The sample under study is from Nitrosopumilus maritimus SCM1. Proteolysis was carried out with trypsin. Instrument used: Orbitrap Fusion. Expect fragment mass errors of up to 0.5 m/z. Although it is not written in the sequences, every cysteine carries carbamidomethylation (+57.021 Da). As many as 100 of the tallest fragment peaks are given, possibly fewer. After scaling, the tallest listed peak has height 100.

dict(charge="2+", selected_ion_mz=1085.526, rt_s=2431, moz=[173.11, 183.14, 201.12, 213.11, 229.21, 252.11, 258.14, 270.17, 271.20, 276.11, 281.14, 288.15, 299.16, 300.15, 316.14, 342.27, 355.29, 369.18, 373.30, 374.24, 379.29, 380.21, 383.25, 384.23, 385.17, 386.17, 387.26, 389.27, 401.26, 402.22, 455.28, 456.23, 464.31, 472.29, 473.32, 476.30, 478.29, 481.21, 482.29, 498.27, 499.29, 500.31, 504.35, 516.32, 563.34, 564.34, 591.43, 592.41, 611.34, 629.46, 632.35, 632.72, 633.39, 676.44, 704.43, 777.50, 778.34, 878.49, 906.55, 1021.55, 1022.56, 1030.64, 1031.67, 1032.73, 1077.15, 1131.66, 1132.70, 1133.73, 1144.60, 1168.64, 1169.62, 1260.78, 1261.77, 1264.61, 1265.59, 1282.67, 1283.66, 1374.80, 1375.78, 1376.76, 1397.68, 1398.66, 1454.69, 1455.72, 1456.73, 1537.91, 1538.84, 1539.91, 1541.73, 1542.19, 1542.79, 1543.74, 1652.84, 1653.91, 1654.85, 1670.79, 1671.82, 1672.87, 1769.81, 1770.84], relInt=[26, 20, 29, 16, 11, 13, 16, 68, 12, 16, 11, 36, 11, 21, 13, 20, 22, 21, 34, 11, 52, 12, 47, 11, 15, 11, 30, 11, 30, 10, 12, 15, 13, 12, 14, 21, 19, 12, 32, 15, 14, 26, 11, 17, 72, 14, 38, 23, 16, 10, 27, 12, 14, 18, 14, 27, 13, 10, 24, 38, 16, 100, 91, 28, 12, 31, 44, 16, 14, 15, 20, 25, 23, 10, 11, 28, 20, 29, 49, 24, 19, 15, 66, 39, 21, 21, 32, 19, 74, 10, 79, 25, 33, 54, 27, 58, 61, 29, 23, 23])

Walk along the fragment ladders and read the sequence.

The precursor, m/z 1085.526 with charge state 2+, has neutral mass 2169.037 Da.

Here is the y series, read from the C-terminus and starting from water plus a proton (19.018):
y2 276.11: +257.09 = a gap (could be A + W, or C(+57.02) + P, or E + K/Q, or R + T, in either order)
y3 389.27: +113.16 = L/I
y4 476.30: +87.03 = S
y5 563.34: +87.04 = S
y6 676.44: +113.10 = L/I
y7 777.50: +101.06 = T
y8 906.55: +129.05 = E
y9 1021.55: +115.00 = D
y10 1168.64: +147.09 = F
y11 1282.67: +114.03 = N
y12 1397.68: +115.01 = D
y13 1454.69: +57.01 = G
y14 1541.73: +87.04 = S
y15 1670.79: +129.06 = E
y16 1769.81: +99.02 = V
Going from the last y ion to the whole peptide (MH+): 400.23 = a stretch of undetermined residues

b ladder, starting at 1.007 for a proton, read from the N-terminus:
b2 201.12: +200.11 = a gap (could be A + E, or L/I + S, or T + V, in either order)
b3 288.15: +87.03 = S
b4 401.26: +113.11 = L/I
b5 500.31: +99.05 = V
b6 629.46: +129.15 = E
b ion 1264.61: +635.15 = a stretch of undetermined residues

Result: [gap 200.11]SLVESGDNFDETLSSL[gap 257.09], incomplete where a mass is shown. Any L could be I.

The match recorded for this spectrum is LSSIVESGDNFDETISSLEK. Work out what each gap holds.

LS accounts for the 200.11 gap (calc. 200.116).
EK accounts for the 257.09 gap (calc. 257.138).
The peptide's calculated mass is 2169.032 Da.

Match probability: 99%
What each peak is: a(2) = 173.11, b(2)-H2O = 183.14, b(2) = 201.12, y(2)-H2O = 258.14, b(3)-H2O = 270.17, y(2) = 276.11, b(3) = 288.15, a(4) = 373.30, b(4)-H2O = 383.25, b(4)-H2O iso1 = 384.23, y(3) = 389.27, b(4) = 401.26, b(4) iso1 = 402.22, a(5) = 472.29, y(4) = 476.30, b(5)-H2O = 482.29, b(5) = 500.31, y(5) = 563.34, y(5) iso1 = 564.34, b(6)-H2O = 611.34, b(6) = 629.46, y(6) = 676.44, y(7) = 777.50, y(7) iso1 = 778.34, y(8) = 906.55, y(9) = 1021.55, y(9) iso1 = 1022.56, b(11)-H2O = 1131.66, y(10) = 1168.64, b(12) = 1264.61, y(11)-NH3 = 1265.59, y(11) = 1282.67, y(11) iso1 = 1283.66, y(12) = 1397.68, y(12) iso1 = 1398.66, y(13) = 1454.69, y(13) iso1 = 1455.72, y(14) = 1541.73, y(15) = 1670.79, y(15) iso1 = 1671.82, y(16) = 1769.81, y(16) iso1 = 1770.84